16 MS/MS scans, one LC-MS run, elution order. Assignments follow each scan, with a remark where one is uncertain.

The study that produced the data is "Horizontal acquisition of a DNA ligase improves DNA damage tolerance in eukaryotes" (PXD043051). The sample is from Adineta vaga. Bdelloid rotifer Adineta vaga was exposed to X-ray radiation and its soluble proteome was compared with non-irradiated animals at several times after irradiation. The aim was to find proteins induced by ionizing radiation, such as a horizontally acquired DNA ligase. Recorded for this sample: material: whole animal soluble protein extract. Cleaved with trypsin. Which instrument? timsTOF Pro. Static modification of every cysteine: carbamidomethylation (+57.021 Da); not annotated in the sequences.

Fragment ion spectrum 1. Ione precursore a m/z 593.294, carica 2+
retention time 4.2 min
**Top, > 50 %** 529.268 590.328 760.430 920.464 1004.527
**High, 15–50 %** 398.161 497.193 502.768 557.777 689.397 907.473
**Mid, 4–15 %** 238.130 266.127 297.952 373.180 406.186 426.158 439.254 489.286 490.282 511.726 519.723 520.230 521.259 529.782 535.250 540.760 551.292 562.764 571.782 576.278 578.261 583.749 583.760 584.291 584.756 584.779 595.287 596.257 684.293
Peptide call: AGHCAVTVNTR
Confidence: 99%
Not ruled out: n/a
Marked peaks: 238.130 a3 | 266.127 b3 | 373.180 y3-NH3 | 398.161 a4 | 426.158 b4 | 489.286 y4 | 497.193 b5 | 529.268 y9(2+) | 557.777 y10(2+) | 578.261 b6-H2O | 584.291 precursor-H2O(2+) | 584.779 precursor-NH3(2+) | 590.328 y5 | 596.257 b6 | 689.397 y6 | 760.430 y7 | 920.464 y8

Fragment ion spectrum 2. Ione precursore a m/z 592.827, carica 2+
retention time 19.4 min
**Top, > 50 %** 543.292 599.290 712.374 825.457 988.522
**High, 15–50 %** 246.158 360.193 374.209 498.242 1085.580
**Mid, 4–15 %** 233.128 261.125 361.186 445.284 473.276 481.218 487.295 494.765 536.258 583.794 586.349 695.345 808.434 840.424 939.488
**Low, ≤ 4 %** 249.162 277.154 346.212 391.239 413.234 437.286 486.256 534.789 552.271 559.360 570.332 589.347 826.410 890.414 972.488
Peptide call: VPYIITHDAR
Confidence: 35%
Not ruled out: VPYILTHDAR (30%); VPYLLTHDAR (30%)
These differ only by I and L, which have the same mass.
Marked peaks under the best match: 233.128 internal PY-CO | 246.158 y2 | 249.162 internal YI-CO | 261.125 internal PY | 277.154 internal YI | 360.193 b3 | 361.186 y3 | 374.209 internal PYI | 413.234 y7(2+) | 445.284 a4 | 473.276 b4 | 481.218 y4-NH3 | 486.256 y8-NH3(2+) | 487.295 internal PYII | 494.765 y8(2+) | 498.242 y4 | 543.292 y9(2+) | 599.290 y5 | 695.345 y6-NH3 | 712.374 y6 | 808.434 y7-NH3 | 825.457 y7 | 939.488 b8 | 988.522 y8 | 1085.580 y9

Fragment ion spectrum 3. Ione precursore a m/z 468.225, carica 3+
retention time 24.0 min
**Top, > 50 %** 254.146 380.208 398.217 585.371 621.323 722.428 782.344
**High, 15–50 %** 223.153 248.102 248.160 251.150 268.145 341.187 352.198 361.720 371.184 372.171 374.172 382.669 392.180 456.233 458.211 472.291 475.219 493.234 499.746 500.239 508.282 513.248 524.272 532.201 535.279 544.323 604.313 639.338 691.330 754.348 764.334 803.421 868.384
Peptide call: HLFHSCPFETK
Confidence: 99%
Not ruled out: n/a
Marked peaks: 223.153 a2 | 248.160 y2 | 251.150 b2 | 268.145 b4(2+) | 374.172 internal PFE | 380.208 b3-H2O | 382.669 b6-H2O(2+) | 398.217 b3 | 475.219 internal PFET | 524.272 y4 | 532.201 internal FHSC | 535.279 b4 | 621.323 y5 | 754.348 a6 | 764.334 b6-H2O | 782.344 b6 | 868.384 y7

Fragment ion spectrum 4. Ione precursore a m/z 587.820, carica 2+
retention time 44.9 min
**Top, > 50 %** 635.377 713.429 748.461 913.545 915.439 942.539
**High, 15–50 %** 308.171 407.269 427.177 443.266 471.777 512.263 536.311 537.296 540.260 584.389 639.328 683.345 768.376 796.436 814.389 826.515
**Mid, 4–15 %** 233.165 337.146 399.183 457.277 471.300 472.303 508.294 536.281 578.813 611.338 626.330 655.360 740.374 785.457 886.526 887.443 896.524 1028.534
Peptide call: TMGHIVEFLK
Confidence: 99%
Not ruled out: n/a
Marked peaks: 308.171 internal GHI | 399.183 a4 | 407.269 y3 | 427.177 b4 | 443.266 y7(2+) | 471.777 y8(2+) | 512.263 a5 | 536.311 y4 | 537.296 y9(2+) | 540.260 b5 | 578.813 precursor-H2O(2+) | 611.338 a6 | 635.377 y5 | 639.328 b6 | 740.374 a7 | 748.461 y6 | 768.376 b7 | 887.443 a8 | 915.439 b8 | 942.539 y8 | 1028.534 b9

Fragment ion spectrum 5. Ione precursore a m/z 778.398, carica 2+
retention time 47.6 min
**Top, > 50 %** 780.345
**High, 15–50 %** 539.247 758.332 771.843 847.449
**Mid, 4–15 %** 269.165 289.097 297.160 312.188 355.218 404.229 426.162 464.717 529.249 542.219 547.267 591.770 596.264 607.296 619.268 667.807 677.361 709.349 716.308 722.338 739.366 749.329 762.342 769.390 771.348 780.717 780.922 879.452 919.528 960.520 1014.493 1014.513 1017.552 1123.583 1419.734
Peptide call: HGACLGLGLAAMGTAR
Confidence: 90%
Not ruled out: n/a
Marked peaks: 289.097 internal GAC | 404.229 y4 | 426.162 b4 | 539.247 b5 | 596.264 b6 | 709.349 b7 | 769.390 precursor-H2O(2+) | 847.449 y9 | 879.452 b9 | 960.520 y10 | 1017.552 y11

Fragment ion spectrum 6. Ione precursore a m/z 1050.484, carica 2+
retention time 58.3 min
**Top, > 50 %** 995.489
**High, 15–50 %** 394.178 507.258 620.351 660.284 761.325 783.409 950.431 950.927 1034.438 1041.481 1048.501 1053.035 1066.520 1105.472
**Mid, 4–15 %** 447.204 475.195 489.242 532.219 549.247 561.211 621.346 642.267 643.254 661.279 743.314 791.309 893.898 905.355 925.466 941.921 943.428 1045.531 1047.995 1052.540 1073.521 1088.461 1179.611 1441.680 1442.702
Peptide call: TVNCGQTCLAPDYLLCSK
Confidence: 99%
Not ruled out: n/a
Marked peaks: 394.178 y3 | 447.204 a4 | 475.195 b4 | 489.242 y4-H2O | 507.258 y4 | 532.219 b5 | 620.351 y5 | 642.267 b6-H2O | 643.254 b6-NH3 | 660.284 b6 | 743.314 b7-H2O | 761.325 b7 | 783.409 y6 | 941.921 y16-NH3(2+) | 950.431 y16(2+) | 950.927 y16(2+)+i | 995.489 y8 | 1034.438 b9 | 1041.481 precursor-H2O(2+) | 1048.501 y9-H2O | 1066.520 y9 | 1088.461 b10-NH3 | 1105.472 b10 | 1179.611 y10

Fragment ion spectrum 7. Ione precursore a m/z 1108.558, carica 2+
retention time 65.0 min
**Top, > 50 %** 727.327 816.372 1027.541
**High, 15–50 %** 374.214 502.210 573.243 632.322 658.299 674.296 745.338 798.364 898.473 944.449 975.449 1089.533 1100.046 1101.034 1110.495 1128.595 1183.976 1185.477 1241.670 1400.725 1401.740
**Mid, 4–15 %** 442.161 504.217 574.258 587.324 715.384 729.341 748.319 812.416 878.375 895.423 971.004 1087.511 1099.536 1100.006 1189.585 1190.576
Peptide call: FEGSPETQVITPANLNEEIK
Confidence: 90%
Not ruled out: n/a
Marked peaks: 632.322 y5 | 748.319 b7 | 898.473 y16(2+) | 975.449 b9 | 1027.541 y9 | 1099.536 precursor-H2O(2+) | 1100.046 precursor-NH3(2+) | 1128.595 y10 | 1189.585 b11 | 1241.670 y11

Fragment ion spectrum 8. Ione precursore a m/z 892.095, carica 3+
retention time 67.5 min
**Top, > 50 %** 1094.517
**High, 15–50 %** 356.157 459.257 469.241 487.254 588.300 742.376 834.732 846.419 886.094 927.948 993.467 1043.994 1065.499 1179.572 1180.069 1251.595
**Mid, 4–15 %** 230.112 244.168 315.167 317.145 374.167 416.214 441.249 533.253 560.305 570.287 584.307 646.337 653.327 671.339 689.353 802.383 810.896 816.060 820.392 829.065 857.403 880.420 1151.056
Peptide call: TAGSGITTMYADDVLLHADGTPNEPK
Confidence: 99%
Not ruled out: n/a
Marked peaks: 230.112 b3 | 244.168 y2 | 315.167 internal GSGI | 317.145 b4 | 356.157 b5-H2O | 374.167 b5 | 459.257 a6 | 469.241 b6-H2O | 487.254 b6 | 533.253 y10(2+) | 560.305 a7 | 570.287 b7-H2O | 584.307 y5 | 588.300 b7 | 646.337 y12(2+) | 671.339 b8-H2O | 689.353 b8 | 742.376 y7 | 802.383 b9-H2O | 810.896 y15(2+) | 820.392 b9 | 834.732 y24(3+) | 846.419 y16(2+) | 857.403 y8 | 886.094 precursor-H2O(3+) | 927.948 y17(2+) | 993.467 y18(2+) | 1043.994 y19(2+) | 1065.499 y10 | 1094.517 b22(2+) | 1151.056 y21(2+) | 1179.572 y22(2+) | 1180.069 y22(2+)+i | 1251.595 y24(2+)

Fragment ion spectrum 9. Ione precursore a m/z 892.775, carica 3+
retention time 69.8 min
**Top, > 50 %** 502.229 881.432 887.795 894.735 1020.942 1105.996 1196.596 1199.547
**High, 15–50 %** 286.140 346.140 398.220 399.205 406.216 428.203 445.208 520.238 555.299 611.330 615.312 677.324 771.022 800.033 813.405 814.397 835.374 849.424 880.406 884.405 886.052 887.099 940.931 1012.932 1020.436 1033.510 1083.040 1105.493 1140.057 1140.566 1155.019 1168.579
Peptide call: FHLNVEEANLEGVDPAKPFYMQK
Confidence: 90%
Not ruled out: n/a
Marked peaks: 286.140 internal EGV | 398.220 b3 | 406.216 y3 | 555.299 y9(2+) | 611.330 b5 | 677.324 b12(2+) | 813.405 y6 | 887.099 precursor-NH3(3+) | 1033.510 y18(2+) | 1083.040 y19(2+) | 1140.057 y20(2+) | 1140.566 y20(2+)+i | 1196.596 y21(2+)

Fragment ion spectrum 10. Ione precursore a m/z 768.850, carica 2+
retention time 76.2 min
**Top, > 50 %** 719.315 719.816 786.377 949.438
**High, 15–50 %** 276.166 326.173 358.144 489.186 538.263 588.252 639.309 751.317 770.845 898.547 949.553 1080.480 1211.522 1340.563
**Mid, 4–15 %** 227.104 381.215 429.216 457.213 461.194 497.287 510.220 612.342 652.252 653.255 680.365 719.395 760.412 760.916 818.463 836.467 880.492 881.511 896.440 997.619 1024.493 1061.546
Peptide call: VPEMMYFTFDTR
Confidence: 99%
Not ruled out: n/a
Marked peaks: 227.104 internal PE | 276.166 y2 | 326.173 b3 | 358.144 internal PEM | 429.216 a4 | 457.213 b4 | 489.186 internal PEMM | 538.263 y4 | 588.252 b5 | 639.309 y5 | 719.315 y11(2+) | 719.816 y11(2+)+i | 751.317 b6 | 786.377 y6 | 949.438 y7 | 1080.480 y8 | 1211.522 y9 | 1340.563 y10

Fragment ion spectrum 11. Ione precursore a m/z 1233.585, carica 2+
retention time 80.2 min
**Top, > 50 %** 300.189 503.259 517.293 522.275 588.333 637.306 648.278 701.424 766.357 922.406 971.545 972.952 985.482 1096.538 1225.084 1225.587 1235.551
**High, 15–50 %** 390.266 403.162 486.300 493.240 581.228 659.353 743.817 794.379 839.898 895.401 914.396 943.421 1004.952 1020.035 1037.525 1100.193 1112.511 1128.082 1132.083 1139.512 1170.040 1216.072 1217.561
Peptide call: GFGFIDFESHEDAQNAIAELQK
Confidence: 60%
Not ruled out: n/a
Marked peaks: 517.293 y4 | 522.275 b5 | 588.333 y5 | 637.306 b6 | 701.424 y6 | 766.357 b7-H2O | 895.401 b8-H2O | 972.952 y17(2+) | 1225.084 precursor-NH3(2+) | 1225.587 precursor-NH3(2+)+i

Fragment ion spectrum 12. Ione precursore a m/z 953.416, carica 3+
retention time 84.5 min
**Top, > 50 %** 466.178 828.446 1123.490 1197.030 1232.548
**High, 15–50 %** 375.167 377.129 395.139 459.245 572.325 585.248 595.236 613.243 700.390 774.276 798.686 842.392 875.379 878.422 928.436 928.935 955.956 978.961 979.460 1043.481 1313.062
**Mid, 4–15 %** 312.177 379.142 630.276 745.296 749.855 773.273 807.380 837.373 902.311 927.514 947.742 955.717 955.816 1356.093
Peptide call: FSCAFCETTAADDYEYVQQLFHR
Confidence: 99%
Not ruled out: n/a
Marked peaks: 312.177 y2 | 377.129 b3-H2O | 379.142 internal CAF | 395.139 b3 | 459.245 y3 | 466.178 b4 | 572.325 y4 | 585.248 a5 | 595.236 b5-H2O | 613.243 b5 | 700.390 y5 | 773.273 b6 | 828.446 y6 | 842.392 y13(2+) | 875.379 y21(3+) | 902.311 b7 | 927.514 y7 | 928.436 y15(2+) | 928.935 y15(2+)+i | 947.742 precursor-NH3(3+) | 978.961 y16(2+) | 979.460 y16(2+)+i | 1043.481 y17(2+) | 1123.490 y18(2+) | 1197.030 y19(2+) | 1232.548 y20(2+) | 1356.093 y22(2+)

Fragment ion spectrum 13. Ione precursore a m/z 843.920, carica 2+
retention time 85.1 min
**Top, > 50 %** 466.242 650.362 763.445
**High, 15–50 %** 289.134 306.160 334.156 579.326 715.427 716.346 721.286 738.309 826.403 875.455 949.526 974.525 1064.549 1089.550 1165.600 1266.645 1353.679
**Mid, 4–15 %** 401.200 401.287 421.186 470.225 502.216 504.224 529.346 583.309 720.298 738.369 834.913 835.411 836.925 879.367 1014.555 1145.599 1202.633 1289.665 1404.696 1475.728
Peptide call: WFSTTDWIAIYQR
Confidence: 99%
Not ruled out: n/a
Marked peaks: 306.160 a2 | 334.156 b2 | 421.186 b3 | 466.242 y3 | 504.224 b4-H2O | 579.326 y4 | 583.309 y9(2+) | 650.362 y5 | 720.298 b6-H2O | 738.309 b6 | 763.445 y6 | 834.913 precursor-H2O(2+) | 835.411 precursor-NH3(2+) | 949.526 y7 | 1064.549 y8 | 1165.600 y9 | 1266.645 y10 | 1353.679 y11

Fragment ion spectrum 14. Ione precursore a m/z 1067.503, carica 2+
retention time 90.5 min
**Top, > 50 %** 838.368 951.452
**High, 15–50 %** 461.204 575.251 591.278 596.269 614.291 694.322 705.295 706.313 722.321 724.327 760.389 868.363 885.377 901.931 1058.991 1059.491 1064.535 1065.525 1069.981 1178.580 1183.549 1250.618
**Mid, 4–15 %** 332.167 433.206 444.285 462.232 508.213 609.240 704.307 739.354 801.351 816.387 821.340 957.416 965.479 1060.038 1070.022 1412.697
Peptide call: MSIENFYANLINQYEER
Confidence: 99%
Not ruled out: n/a
Marked peaks: 332.167 b3 | 433.206 y3 | 461.204 b4 | 575.251 b5 | 596.269 y4 | 694.322 a6 | 704.307 b6-H2O | 705.295 b6-NH3 | 706.313 y5-H2O | 722.321 b6 | 724.327 y5 | 821.340 y6-NH3 | 838.368 y6 | 868.363 b7-NH3 | 885.377 b7 | 901.931 y14(2+) | 951.452 y7 | 1058.991 precursor-NH3(2+) | 1064.535 y8 | 1178.580 y9 | 1183.549 b10 | 1412.697 y11

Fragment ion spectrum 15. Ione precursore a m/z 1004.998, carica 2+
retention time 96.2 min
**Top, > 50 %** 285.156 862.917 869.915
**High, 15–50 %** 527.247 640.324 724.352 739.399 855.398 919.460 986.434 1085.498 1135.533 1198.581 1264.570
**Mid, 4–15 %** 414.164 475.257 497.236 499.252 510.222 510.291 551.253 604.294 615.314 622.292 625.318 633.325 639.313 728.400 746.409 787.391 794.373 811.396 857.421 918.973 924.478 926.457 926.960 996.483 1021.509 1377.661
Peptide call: NGIPDSNIIVMMYDDLAK
Confidence: 90%
Not ruled out: n/a
Marked peaks: 285.156 b3 | 414.164 internal PDSN | 497.236 b5 | 527.247 internal PDSNI | 724.352 y6 | 794.373 b8-NH3 | 811.396 b8 | 855.398 y7 | 862.917 y15(2+) | 919.460 y16(2+) | 924.478 b9 | 986.434 y8 | 996.483 precursor-NH3(2+) | 1085.498 y9 | 1198.581 y10

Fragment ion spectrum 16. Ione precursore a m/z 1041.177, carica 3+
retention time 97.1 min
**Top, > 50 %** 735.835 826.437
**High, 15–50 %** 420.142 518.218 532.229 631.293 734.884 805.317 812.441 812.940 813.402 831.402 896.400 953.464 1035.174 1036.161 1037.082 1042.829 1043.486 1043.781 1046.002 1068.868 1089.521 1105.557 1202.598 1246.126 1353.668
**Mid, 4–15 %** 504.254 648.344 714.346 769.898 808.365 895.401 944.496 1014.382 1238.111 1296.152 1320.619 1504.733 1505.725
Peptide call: LSDTDVSLLSWLHALPTETFSCPFEQK
Confidence: 90%
Not ruled out: n/a
Marked peaks: 532.229 b5 | 631.293 b6 | 648.344 y5 | 735.835 y12(2+) | 769.898 b14(2+) | 808.365 y6 | 813.402 b8-H2O | 826.437 b15(2+) | 831.402 b8 | 895.401 y7 | 944.496 b9 | 1035.174 precursor-H2O(3+) | 1046.002 y17(2+) | 1089.521 y18(2+) | 1202.598 y20(2+) | 1246.126 y21(2+) | 1504.733 y26(2+)